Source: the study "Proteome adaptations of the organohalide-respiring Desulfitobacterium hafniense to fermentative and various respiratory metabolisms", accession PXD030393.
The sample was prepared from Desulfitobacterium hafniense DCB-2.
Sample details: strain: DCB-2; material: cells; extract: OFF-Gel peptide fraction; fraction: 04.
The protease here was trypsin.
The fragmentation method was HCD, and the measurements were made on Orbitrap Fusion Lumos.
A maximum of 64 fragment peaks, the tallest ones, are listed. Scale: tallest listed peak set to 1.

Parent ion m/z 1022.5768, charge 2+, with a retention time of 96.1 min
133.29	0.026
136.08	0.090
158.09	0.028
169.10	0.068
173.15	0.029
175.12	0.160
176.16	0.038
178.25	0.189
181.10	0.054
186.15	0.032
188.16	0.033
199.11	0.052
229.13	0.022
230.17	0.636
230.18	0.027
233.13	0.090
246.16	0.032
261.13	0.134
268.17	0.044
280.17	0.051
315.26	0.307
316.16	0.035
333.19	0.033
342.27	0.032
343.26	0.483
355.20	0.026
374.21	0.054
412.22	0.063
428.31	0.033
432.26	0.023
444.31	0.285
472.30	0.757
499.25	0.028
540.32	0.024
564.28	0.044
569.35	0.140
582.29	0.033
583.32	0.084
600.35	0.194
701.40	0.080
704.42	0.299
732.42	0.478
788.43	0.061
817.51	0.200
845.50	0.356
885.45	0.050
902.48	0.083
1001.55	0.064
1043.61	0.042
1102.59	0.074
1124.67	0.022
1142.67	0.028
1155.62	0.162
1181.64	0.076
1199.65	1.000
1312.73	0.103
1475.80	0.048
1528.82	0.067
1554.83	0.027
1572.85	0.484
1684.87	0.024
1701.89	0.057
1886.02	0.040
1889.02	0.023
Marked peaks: 175.12 -> y1 +R; 246.16 -> y2 +A; 333.19 -> y3 +S; 432.26 -> y4 +V; 600.35 -> y6 +PA; 701.40 -> y7 +T; 788.43 -> y8 +S; 902.48 -> y9 +N; 1001.55 -> y10 +V; 1102.59 -> y11 +T; 1199.65 -> y12 +P; 1312.73 -> y13 +I; 1475.80 -> y14 +Y; 1572.85 -> y15 +P; 1701.89 -> y16 +E; 343.26 -> b1 +[TMT6plex]-L; 472.30 -> b2 +E; 569.35 -> b3 +P; 732.42 -> b4 +Y; 845.50 -> b5 +I; 1043.61 -> b7 +PT; 1142.67 -> b8 +V; 158.09 -> y1-NH3; 229.13 -> y2-NH3; 316.16 -> y3-NH3; 583.32 -> y6-NH3; 885.45 -> y9-NH3; 1181.64 -> y12-H2O; 1554.83 -> y15-H2O; 1684.87 -> y16-NH3; 1124.67 -> b8-H2O; 315.26 -> a1; 444.31 -> a2; 704.42 -> a4; 817.51 -> a5; 169.10 -> internal PA; 181.10 -> internal PT-H2O; 199.11 -> internal PT; 233.13 -> internal PY-CO; 261.13 -> internal PY; 268.17 -> internal PAV; 355.20 -> internal PAVS; 374.21 -> internal PYI; 412.22 -> internal PTVN; 499.25 -> internal PTVNS; 136.08 -> imm(Y); 230.17 -> intact tag
Likeliest peptide: [TMT6plex]-LEPYIPTVNSTPAVSAR
Match confidence: 0.99
Mods: a TMT 6/10/11-plex tag on the N-terminus
Elemental formula: C89[13C]4H151N22[15N]O28
Precursor error: +9.1 ppm
Explained intensity: 90%
Cleavages seen: 15 of 16
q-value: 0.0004
Protein match: Ferredoxin (Dhaf_2795, B8FXA0)
Residues: 317-333
Protein's organism: Desulfitobacterium hafniense